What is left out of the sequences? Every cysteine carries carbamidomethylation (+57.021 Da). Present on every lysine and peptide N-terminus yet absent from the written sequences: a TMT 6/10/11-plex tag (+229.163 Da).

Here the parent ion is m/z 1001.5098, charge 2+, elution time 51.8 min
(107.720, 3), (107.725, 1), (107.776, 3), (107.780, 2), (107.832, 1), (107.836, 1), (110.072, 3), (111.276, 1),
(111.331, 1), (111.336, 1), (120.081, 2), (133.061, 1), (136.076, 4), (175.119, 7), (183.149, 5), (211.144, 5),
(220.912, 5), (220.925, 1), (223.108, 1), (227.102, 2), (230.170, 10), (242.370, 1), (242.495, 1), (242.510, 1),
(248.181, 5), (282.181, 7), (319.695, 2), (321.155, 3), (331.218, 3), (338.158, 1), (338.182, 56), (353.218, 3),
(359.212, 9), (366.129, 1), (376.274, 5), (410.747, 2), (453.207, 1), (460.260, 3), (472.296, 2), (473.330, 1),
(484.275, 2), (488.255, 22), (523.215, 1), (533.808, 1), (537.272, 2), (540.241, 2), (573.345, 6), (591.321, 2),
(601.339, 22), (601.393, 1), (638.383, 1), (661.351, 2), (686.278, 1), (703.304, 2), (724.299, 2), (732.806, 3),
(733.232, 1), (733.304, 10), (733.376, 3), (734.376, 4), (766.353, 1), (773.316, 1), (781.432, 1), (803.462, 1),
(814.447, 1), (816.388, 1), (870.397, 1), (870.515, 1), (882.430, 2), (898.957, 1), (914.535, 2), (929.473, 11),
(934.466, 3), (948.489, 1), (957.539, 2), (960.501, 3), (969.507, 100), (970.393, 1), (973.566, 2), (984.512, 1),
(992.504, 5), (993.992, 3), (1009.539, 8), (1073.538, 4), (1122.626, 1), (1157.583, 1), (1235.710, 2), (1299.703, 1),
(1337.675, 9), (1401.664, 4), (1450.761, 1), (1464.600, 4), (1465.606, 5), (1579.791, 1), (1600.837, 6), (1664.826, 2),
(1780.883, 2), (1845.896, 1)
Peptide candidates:
  EELPM(+15.99)LDLLYSDYR | almost certain, 99%
Modified residues: oxidation on M5; Theoretical neutral mass: 2000.9968 Da; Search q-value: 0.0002; Order not fixed by the main ion series: P4-M5, L6-D7
Assignments: 175.119: y1, 338.182: y2, 453.207: y3, 540.241: y4, 703.304: y5, 816.388: y6, 929.473: y7, 1157.583: y9, 1401.664: y11, 359.212: b1, 488.255: b2, 601.339: b3, 1073.538: b7, 1299.703: b9, 1664.826: b12, 321.155: y2-NH3, 523.215: y4-NH3, 686.278: y5-NH3, 1337.675: y11-CH4SO, 1450.761: y12-CH4SO, 1579.791: y13-CH4SO, 781.432: b5-CH4SO, 1009.539: b7-CH4SO, 1122.626: b8-CH4SO, 1235.710: b9-CH4SO, 1600.837: b12-CH4SO, 331.218: a1, 460.260: a2, 573.345: a3, 969.507: precursor-CH4SO 2+, 992.504: precursor-H2O 2+, 366.129: YSD internal, 136.076: imm(Y), 230.170: cleaved tag

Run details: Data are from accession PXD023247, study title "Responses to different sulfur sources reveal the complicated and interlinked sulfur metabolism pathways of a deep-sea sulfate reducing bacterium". Sampled organism(s): Oceanidesulfovibrio marinus. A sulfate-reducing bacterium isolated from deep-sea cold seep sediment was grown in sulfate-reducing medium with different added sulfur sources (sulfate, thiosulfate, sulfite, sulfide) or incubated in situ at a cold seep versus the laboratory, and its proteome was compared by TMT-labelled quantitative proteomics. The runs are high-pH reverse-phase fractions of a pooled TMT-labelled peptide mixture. Sample details: run type: fraction series; strain: CS1; material: cells. enzyme=trypsin. Acquisition details: instrument Q Exactive Plus, fragmentation HCD.